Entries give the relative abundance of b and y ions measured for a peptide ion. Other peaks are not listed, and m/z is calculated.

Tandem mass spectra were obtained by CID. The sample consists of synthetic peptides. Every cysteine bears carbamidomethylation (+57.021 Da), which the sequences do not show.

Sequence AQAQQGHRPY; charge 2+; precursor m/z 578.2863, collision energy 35
* 877.439[100] [b_8]
* 435.235[93] [y_3]
* 279.134[86] [y_2]
* 478.738[81] [y_8 2+]
* 629.315[53] [y_5]
* 721.338[50] [b_7]
* 443.220[39] [y_7 2+]
* 757.374[37] [y_6]
* 439.223[36] [b_8 2+]
* 572.294[26] [y_4]
* 200.103[26] [b_2]
* 487.749[21] [b_9 2+]
* 956.470[17] [y_8]
* 885.433[12] [y_7]
* 379.191[5] [y_6 2+]
* 399.199[3] [b_4]

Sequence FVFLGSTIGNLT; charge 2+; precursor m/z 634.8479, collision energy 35
* 517.298[100] [y_5]
* 752.398[78] [b_7]
* 762.399[52] [y_8]
* 1149.630[49] [b_11]
* 507.297[44] [b_4]
* 1036.546[33] [b_10]
* 618.346[27] [y_6]
* 865.482[25] [b_8]
* 922.503[24] [b_9]
* 564.318[22] [b_5]
* 394.213[17] [b_3]
* 404.214[15] [y_4]
* 875.483[14] [y_9]
* 247.144[12] [b_2]
* 233.150[10] [y_2]
* 1022.552[10] [y_10]
* 705.378[8] [y_7]
* 651.350[5] [b_6]
* 1121.620[3] [y_11]
* 347.193[1] [y_3]

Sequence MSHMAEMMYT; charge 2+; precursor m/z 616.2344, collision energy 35
* 556.705[100] [b_9 2+]
* 949.340[54] [b_8]
* 283.129[19] [y_2]
* 1112.403[16] [b_9]
* 818.299[14] [b_7]
* 687.259[13] [b_6]
* 545.210[8] [y_4]
* 558.216[6] [b_5]
* 414.169[5] [y_3]
* 475.174[3] [b_8 2+]
* 674.252[2] [y_5]
* 487.179[2] [b_4]
* 745.290[1] [y_6]
* 356.139[1] [b_3]
* 876.330[1] [y_7]
* 507.198[1] [y_8 2+]
* 1013.389[1] [y_8]
* 1100.421[1] [y_9]
* 409.653[1] [b_7 2+]
* 219.080[1] [b_2]

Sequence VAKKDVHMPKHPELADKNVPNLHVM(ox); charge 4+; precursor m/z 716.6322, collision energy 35
* 726.360[100] [y_6]
* 898.977[80] [b_16 2+]
* 627.319[67] [y_11 2+]
* 642.352[64] [b_17 3+]
* 796.909[55] [y_14 2+]
* 680.367[53] [b_18 3+]
* 900.159[50] [b_24 3+]
* 963.025[50] [b_17 2+]
* 774.733[49] [y_20 3+]
* 684.882[44] [b_12 2+]
* 978.012[39] [y_17 2+]
* 909.497[33] [b_8]
* 813.075[32] [y_21 3+]
* 939.472[29] [y_8]
* 696.024[28] [y_18 3+]
* 749.403[27] [b_13 2+]
* 561.312[26] [b_15 3+]
* 455.252[26] [b_8 2+]
* 636.356[25] [b_11 2+]
* 865.438[21] [y_15 2+]
* 534.287[20] [y_9 2+]
* 841.464[19] [b_15 2+]
* 641.398[19] [b_6]
* 821.449[19] [b_22 3+]
* 542.330[18] [b_5]
* 825.429[17] [y_7]
* 567.826[17] [b_10 2+]
* 778.457[17] [b_7]
* 683.861[15] [y_12 2+]
* 922.151[11] [y_24 3+]
* 363.684[10] [y_6 2+]
* 629.308[10] [y_5]
* 599.654[10] [b_16 3+]
* 577.294[8] [y_15 3+]
* 265.122[8] [y_2]
* 1134.645[8] [b_10]
* 805.945[7] [b_14 2+]
* 1069.581[7] [b_19 2+]
* 402.181[7] [y_3]
* 531.608[7] [y_14 3+]
* 619.993[6] [y_16 3+]
* 1043.532[5] [y_18 2+]
* 515.265[5] [y_4]
* 427.303[5] [b_4]
* 591.800[5] [y_10 2+]
* 1006.550[4] [b_9]
* 1253.631[4] [y_11]
* 389.732[4] [b_7 2+]
* 1067.567[3] [y_9]
* 929.486[3] [y_16 2+]
* 413.218[3] [y_7 2+]
* 1020.046[3] [b_18 2+]
* 503.779[3] [b_9 2+]
* 499.938[3] [b_13 3+]
* 748.382[3] [y_13 2+]
* 537.633[2] [b_14 3+]
* 456.924[2] [b_12 3+]
* 470.239[2] [y_8 2+]
* 745.740[2] [b_20 3+]
* 1231.670[2] [b_22 2+]
* 315.157[2] [y_5 2+]
* 299.208[2] [b_3]
* 1182.594[2] [y_10]
* 1271.704[1] [b_11]
* 356.527[1] [y_9 3+]
* 258.136[1] [y_4 2+]
* 1592.810[1] [y_14]
* 1175.128[1] [b_21 2+]
* 378.887[1] [b_10 3+]
* 1495.757[1] [y_13]
* 1161.596[1] [y_20 2+]

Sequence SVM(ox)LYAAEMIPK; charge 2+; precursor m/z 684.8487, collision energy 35
* 591.799[100] [y_10 2+]
* 1125.532[95] [b_10]
* 244.166[51] [y_2]
* 759.407[51] [y_7]
* 922.470[38] [y_8]
* 1012.448[37] [b_9]
* 357.250[26] [y_3]
* 610.291[26] [b_5]
* 617.333[25] [y_5]
* 1035.554[21] [y_9]
* 488.290[17] [y_4]
* 752.365[14] [b_7]
* 334.143[13] [b_3]
* 881.407[12] [b_8]
* 447.227[12] [b_4]
* 641.333[10] [y_11 2+]
* 1182.590[10] [y_10]
* 1222.585[5] [b_11]
* 518.281[2] [y_9 2+]
* 688.370[1] [y_6]
* 380.207[1] [y_7 2+]

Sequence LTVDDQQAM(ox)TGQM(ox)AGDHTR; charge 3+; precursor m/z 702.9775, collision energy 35
* 946.897[100] [y_17 2+]
* 897.362[61] [y_16 2+]
* 839.849[19] [y_15 2+]
* 654.277[16] [y_12 2+]
* 782.336[15] [y_14 2+]
* 997.421[14] [y_18 2+]
* 718.306[6] [y_13 2+]
* 618.758[6] [y_11 2+]
* 545.241[5] [y_10 2+]
* 544.261[4] [b_5]
* 916.383[3] [b_17 2+]
* 215.139[3] [b_2]
* 494.717[3] [y_9 2+]
* 429.234[3] [b_4]
* 988.427[2] [y_9]
* 585.274[2] [y_5]
* 656.311[2] [y_6]
* 672.320[2] [b_6]
* 800.378[2] [b_7]
* 413.226[2] [y_3]
* 803.346[1] [y_7]
* 966.907[1] [b_18 2+]
* 871.416[1] [b_8]
* 931.405[1] [y_8]
* 276.167[1] [y_2]
* 1018.451[1] [b_9]
* 402.177[1] [y_7 2+]
* 1089.474[1] [y_10]
* 528.253[1] [y_4]
* 293.141[1] [y_5 2+]
* 328.659[1] [y_6 2+]
* 1119.499[1] [b_10]
* 1236.510[1] [y_11]
* 1304.579[1] [b_12]
* 314.207[1] [b_3]
* 1307.547[1] [y_12]
* 466.206[1] [y_8 2+]
* 1435.605[1] [y_13]
* 1451.614[1] [b_13]
* 207.116[1] [y_3 2+]
* 1694.700[1] [b_16]
* 264.630[1] [y_4 2+]

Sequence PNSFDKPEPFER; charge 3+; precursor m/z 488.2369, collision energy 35
* 626.304[100] [y_10 2+]
* 683.325[67] [y_11 2+]
* 548.283[30] [y_4]
* 387.693[22] [y_6 2+]
* 774.378[15] [y_6]
* 212.103[11] [b_2]
* 274.645[11] [y_4 2+]
* 509.254[11] [y_8 2+]
* 451.230[10] [y_3]
* 451.740[10] [y_7 2+]
* 561.230[9] [b_5]
* 582.788[9] [y_9 2+]
* 458.214[8] [b_8 2+]
* 689.325[7] [b_6]
* 644.796[6] [b_11 2+]
* 299.135[4] [b_3]
* 175.119[3] [y_1]
* 226.119[3] [y_3 2+]
* 304.162[3] [y_2]
* 677.325[3] [y_5]
* 580.275[2] [b_10 2+]
* 446.203[2] [b_4]
* 915.421[2] [b_8]
* 393.693[1] [b_7 2+]
* 902.473[1] [y_7]
* 506.740[1] [b_9 2+]
* 345.166[1] [b_6 2+]
* 339.166[1] [y_5 2+]
* 786.378[1] [b_7]
* 1017.500[1] [y_8]

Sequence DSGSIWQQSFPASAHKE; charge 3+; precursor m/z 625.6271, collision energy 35
* 708.339[100] [y_12 2+]
* 836.908[56] [y_15 2+]
* 764.881[34] [y_13 2+]
* 808.397[15] [y_14 2+]
* 615.299[9] [y_11 2+]
* 739.373[8] [y_7]
* 370.190[7] [y_7 2+]
* 551.270[7] [y_10 2+]
* 460.204[5] [b_5]
* 443.725[5] [y_8 2+]
* 347.120[4] [b_4]
* 864.410[3] [b_16 2+]
* 487.241[3] [y_9 2+]
* 203.066[2] [b_2]
* 571.283[2] [y_5]
* 646.283[2] [b_6]
* 886.442[2] [y_8]
* 800.363[1] [b_15 2+]
* 989.432[1] [b_9]
* 774.342[1] [b_7]
* 973.474[1] [y_9]
* 276.155[1] [y_2]
* 642.321[1] [y_6]
* 484.251[1] [y_4]
* 260.088[1] [b_3]
* 413.214[1] [y_3]
* 880.424[1] [y_16 2+]
* 1136.501[1] [b_10]
* 1101.532[1] [y_10]
* 902.400[1] [b_8]
* 286.145[1] [y_5 2+]
* 207.111[1] [y_3 2+]
* 1304.591[1] [b_12]
* 1229.591[1] [y_11]
* 1391.623[1] [b_13]

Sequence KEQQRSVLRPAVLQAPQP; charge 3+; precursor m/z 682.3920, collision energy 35
* 852.997[100] [b_15 2+]
* 965.553[95] [b_17 2+]
* 644.890[60] [y_12 2+]
* 817.478[19] [b_14 2+]
* 647.373[11] [b_11 2+]
* 341.182[10] [y_3]
* 901.523[9] [b_16 2+]
* 670.363[9] [b_5]
* 753.449[6] [b_13 2+]
* 653.362[4] [y_6]
* 959.037[3] [y_17 2+]
* 563.328[3] [b_9 2+]
* 595.356[3] [y_11 2+]
* 412.219[2] [y_4]
* 830.486[2] [y_15 2+]
* 696.907[2] [b_12 2+]
* 766.457[2] [y_14 2+]
* 823.467[2] [y_8]
* 856.464[2] [b_7]
* 894.516[2] [y_16 2+]
* 757.395[1] [b_6]
* 920.520[1] [y_9]
* 540.278[1] [y_5]
* 485.277[1] [b_8 2+]
* 379.201[1] [b_6 2+]
* 969.548[1] [b_8]
* 514.262[1] [b_4]
* 688.406[1] [y_13 2+]
* 244.129[1] [y_2]
* 1076.621[1] [y_10]
* 258.145[1] [b_2]
* 386.203[1] [b_3]
* 1189.705[1] [y_11]
* 1704.987[1] [b_15]
* 1222.702[1] [b_10]
* 1125.649[1] [b_9]
* 1505.891[1] [b_13]

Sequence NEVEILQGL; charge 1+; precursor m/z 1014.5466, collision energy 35
* 698.372[100] [b_6]
* 826.430[87] [b_7]
* 585.288[82] [b_5]
* 883.452[62] [b_8]
* 472.204[30] [b_4]
* 343.161[13] [b_3]
* 543.350[12] [y_5]
* 672.393[9] [y_6]
* 430.266[7] [y_4]
* 771.461[7] [y_7]
* 317.182[2] [y_3]
* 900.504[1] [y_8]

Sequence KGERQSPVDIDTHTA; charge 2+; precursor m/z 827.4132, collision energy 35
* 782.889[100] [b_14 2+]
* 997.506[96] [b_9]
* 1225.617[82] [b_11]
* 732.365[74] [b_13 2+]
* 657.320[49] [y_6]
* 1110.590[24] [b_10]
* 763.366[24] [y_14 2+]
* 429.209[18] [y_4]
* 882.479[11] [b_8]
* 772.347[11] [y_7]
* 544.236[9] [y_5]
* 968.468[9] [y_9]
* 1326.665[9] [b_12]
* 686.358[5] [b_6]
* 599.326[4] [b_5]
* 670.334[4] [y_12 2+]
* 471.267[4] [b_4]
* 328.162[4] [y_3]
* 1339.660[3] [y_12]
* 613.312[3] [b_11 2+]
* 663.836[2] [b_12 2+]
* 1055.500[2] [y_10]
* 1183.559[2] [y_11]
* 734.855[1] [y_13 2+]
* 315.166[1] [b_3]
* 528.254[1] [y_10 2+]
* 555.799[1] [b_10 2+]
* 871.416[1] [y_8]
* 499.257[1] [b_9 2+]
* 1525.724[1] [y_14]
* 386.677[1] [y_7 2+]